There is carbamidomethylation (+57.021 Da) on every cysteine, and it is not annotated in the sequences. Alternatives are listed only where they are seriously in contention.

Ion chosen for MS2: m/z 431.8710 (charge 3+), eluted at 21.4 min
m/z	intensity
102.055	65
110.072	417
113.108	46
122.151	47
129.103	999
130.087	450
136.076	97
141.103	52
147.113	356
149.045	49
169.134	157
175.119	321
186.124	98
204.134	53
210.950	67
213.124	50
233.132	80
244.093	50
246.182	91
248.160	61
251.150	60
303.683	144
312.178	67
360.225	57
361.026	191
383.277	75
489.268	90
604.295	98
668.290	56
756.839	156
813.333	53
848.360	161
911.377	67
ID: M[Oxidation]LGKDEDENVK
Posterior probability: 0.99
Other contenders: none close
PTMs: oxidation on M1
Monoisotopic mass: 1292.5918 Da
Share of listed intensity explained: 50%
Bonds covered: 6 of 10
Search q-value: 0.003
From protein: Nucleolar protein 14 (NOP14, P78316)
Neutral mass: 1292.591 Da
Identified fragments: 102.055 is immonium E | 129.103 is y1-H2O | 130.087 is y1-NH3 | 147.113 is y1 | 233.132 is a2 | 246.182 is y2 | 360.225 is y3 | 489.268 is y4 | 604.295 is y5 | 848.360 is y7

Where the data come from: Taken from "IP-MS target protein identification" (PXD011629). Sample details: material: SDS-PAGE gel band of immunoprecipitate; treatment: immunoprecipitation with monoclonal antibody; extract: antibody pull-down, in-gel digest. The sample was digested using trypsin. The method of fragmentation was HCD.